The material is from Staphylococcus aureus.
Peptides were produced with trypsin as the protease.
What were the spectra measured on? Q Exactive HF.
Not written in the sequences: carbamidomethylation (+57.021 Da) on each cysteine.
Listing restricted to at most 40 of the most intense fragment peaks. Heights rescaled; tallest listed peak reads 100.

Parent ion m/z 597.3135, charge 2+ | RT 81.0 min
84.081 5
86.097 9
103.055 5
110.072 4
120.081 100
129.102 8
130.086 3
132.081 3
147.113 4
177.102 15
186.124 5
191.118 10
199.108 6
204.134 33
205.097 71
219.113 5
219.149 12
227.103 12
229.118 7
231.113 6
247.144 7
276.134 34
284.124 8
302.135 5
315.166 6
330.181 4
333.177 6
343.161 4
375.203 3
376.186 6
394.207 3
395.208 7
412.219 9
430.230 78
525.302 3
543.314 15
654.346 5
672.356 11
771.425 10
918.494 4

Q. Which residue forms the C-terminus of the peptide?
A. Lysine (K)

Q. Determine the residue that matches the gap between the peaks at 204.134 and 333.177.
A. The spacing of 129.043 matches glutamate (E), whose residue mass is 129.043.

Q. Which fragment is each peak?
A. [(147.113, "y1 +K"), (204.134, "y2 +G"), (333.177, "y3 +E"), (430.230, "y4 +P"), (543.314, "y5 +L"), (672.356, "y6 +E"), (771.425, "y7 +V"), (918.494, "y8 +F"), (205.097, "b2 +FG"), (276.134, "b3 +A"), (129.102, "y1-H2O"), (130.086, "y1-NH3"), (186.124, "y2-H2O"), (315.166, "y3-H2O"), (412.219, "y4-H2O"), (525.302, "y5-H2O"), (654.346, "y6-H2O"), (177.102, "a2"), (191.118, "AF-CO internal"), (199.108, "PE-CO internal"), (219.113, "AF internal"), (219.149, "FV-CO internal"), (227.103, "PE internal"), (229.118, "VE internal"), (247.144, "FV internal"), (284.124, "PEG internal"), (375.203, "GAFV internal"), (376.186, "FVE internal"), (84.081, "K-NH3 immonium"), (86.097, "L/I immonium"), (120.081, "F immonium")]

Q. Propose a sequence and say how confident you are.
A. FGAFVELPEGK
Confidence in the match: very strong

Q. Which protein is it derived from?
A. General stress protein 13 (yugI_2, A0A6N3DJY1), residues 19 to 29 (not unique: other genes encoding it, 3).

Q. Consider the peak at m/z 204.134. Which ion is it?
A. That's y2 at m/z 204.134, in other words the last 2 residues (GK), charge 1+.